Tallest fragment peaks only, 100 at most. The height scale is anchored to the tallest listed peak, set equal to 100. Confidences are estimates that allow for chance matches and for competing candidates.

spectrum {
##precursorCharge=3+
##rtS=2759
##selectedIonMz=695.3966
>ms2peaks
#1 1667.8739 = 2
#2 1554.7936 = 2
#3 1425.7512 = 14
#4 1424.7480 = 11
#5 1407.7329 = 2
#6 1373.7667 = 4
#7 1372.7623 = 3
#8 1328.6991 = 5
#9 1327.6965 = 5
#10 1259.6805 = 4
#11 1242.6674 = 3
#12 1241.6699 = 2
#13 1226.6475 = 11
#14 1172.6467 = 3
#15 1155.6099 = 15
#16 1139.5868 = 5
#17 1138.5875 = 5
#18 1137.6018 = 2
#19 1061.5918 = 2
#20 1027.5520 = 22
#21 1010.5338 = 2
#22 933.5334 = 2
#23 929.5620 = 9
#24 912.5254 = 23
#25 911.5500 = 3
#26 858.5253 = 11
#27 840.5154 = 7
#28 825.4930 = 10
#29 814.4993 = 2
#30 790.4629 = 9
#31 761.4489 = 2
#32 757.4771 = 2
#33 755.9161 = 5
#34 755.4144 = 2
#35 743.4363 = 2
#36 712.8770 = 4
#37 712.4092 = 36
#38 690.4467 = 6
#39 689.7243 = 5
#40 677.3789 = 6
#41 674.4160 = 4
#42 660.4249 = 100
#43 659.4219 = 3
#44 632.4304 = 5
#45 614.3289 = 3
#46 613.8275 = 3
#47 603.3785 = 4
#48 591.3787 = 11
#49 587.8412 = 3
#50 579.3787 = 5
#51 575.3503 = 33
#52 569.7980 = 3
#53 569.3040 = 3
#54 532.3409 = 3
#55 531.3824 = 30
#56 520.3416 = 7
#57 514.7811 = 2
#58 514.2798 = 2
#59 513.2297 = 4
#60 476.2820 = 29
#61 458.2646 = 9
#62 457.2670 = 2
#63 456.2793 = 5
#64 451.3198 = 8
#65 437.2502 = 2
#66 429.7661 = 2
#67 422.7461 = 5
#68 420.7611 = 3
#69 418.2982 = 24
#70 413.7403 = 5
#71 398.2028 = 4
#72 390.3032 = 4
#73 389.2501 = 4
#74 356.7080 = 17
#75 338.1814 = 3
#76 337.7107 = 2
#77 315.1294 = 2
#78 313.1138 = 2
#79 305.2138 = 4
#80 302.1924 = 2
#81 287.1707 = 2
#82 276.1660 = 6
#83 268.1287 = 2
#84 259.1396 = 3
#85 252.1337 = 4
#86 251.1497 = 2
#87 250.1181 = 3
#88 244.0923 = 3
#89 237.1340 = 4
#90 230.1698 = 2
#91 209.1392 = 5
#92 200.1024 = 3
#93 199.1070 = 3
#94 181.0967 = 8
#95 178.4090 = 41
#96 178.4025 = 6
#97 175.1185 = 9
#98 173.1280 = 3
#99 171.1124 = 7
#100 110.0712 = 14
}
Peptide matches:
#1 [+304.2071]-LLEPTAQDSLHVSITR: 0.99
Mods: a TMTpro tag on the N-terminus; Intensity explained: 75%; Organism: Homo sapiens; Observed mass: 2083.168 Da; Residues the ladder does not order: none
Fragment matches:
110.0712  Imm-H
171.1124  internal PT-28
175.1185  y1
181.0967  internal PT-18
199.1070  internal PT
200.1024  internal AQ
209.1392  internal HV-28
237.1340  internal HV
244.0923  internal QD
251.1497  internal LH
259.1396  y2-17
276.1660  y2
305.2138  tag ion
315.1294  internal AQD
338.1814  internal SLH
356.7080  y6^2
389.2501  y3
390.3032  a1
398.2028  internal PTAQ
418.2982  b1
437.2502  internal SLHV
476.2820  y4
513.2297  internal PTAQD
514.2798  y9^2
514.7811  y9^2 isotope
531.3824  b2
569.3040  y10-18^2
569.7980  y10-17^2
575.3503  y5
613.8275  y11^2
614.3289  y11^2 isotope
632.4304  a3
660.4249  b3
689.7243  parent-17^3
712.4092  y6
712.8770  y13^2
755.4144  b11^2
757.4771  b4
825.4930  y7
840.5154  b5-18
858.5253  b5
911.5500  b6-18
912.5254  y8
929.5620  b6
1010.5338  y9-17
1027.5520  y9
1137.6018  y10-18
1138.5875  y10-17
1139.5868  y10-17 isotope
1155.6099  y10
1172.6467  b8
1226.6475  y11
1241.6699  b9-18
1242.6674  b9-18 isotope
1259.6805  b9
1327.6965  y12
1328.6991  y12 isotope
1372.7623  b10
1373.7667  b10 isotope
1407.7329  y13-17
1424.7480  y13
1425.7512  y13 isotope

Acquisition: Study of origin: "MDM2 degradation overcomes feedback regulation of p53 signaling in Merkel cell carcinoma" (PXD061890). The sample was obtained from Homo sapiens. Protease used: trypsin. Recorded with HCD fragmentation (instrument: Orbitrap Fusion Lumos).